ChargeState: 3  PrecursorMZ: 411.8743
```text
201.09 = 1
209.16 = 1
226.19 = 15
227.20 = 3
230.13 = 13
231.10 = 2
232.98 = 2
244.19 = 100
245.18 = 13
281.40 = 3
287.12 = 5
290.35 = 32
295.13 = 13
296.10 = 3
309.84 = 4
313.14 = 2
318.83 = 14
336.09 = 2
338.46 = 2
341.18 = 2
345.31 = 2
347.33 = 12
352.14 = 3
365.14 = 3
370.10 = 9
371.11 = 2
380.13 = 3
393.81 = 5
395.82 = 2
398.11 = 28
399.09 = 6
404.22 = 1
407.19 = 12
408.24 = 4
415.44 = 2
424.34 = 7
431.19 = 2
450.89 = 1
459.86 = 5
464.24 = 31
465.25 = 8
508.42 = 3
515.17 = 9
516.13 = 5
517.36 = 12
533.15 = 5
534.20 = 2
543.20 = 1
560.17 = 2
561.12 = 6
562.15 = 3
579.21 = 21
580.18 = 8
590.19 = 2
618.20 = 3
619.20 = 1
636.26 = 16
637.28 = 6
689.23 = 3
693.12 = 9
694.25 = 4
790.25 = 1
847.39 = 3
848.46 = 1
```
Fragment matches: 560.17 (y4), 689.23 (y5 +E), 395.82 (y6²⁺ +T), 847.39 (y7 +G), 424.34 (y7²⁺), 459.86 (y8²⁺ +A), 517.36 (y9²⁺ +D), 848.46 (y7 M+1)
Proposed peptide: SIDAGTEEQRK
Match confidence: 0.90
Next best: none
PTMs: none
Mass error: +1.1 ppm
Bonds covered: 6 of 10
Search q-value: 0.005
Protein match: Histidinol dehydrogenase (hisD, O34651)
Protein positions: 17-27
Taxon: Bacillus subtilis
Measured neutral mass: 1232.601 Da
Order taken from the database: S1-I2, E8-K11

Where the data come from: This one is from Bacillus subtilis subsp. subtilis NCIB 3610 = ATCC 6051 = DSM 10. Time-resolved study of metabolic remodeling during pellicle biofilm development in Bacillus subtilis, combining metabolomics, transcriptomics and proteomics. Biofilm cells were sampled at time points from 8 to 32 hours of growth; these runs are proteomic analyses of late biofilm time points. Conditions of this sample: strain: NCIB 3610; material: pellicle biofilm cells; time: 32 h. The digest was prepared with trypsin. Fragment ions were generated by HCD. Fragment masses are of low resolution, good to about 0.5 m/z.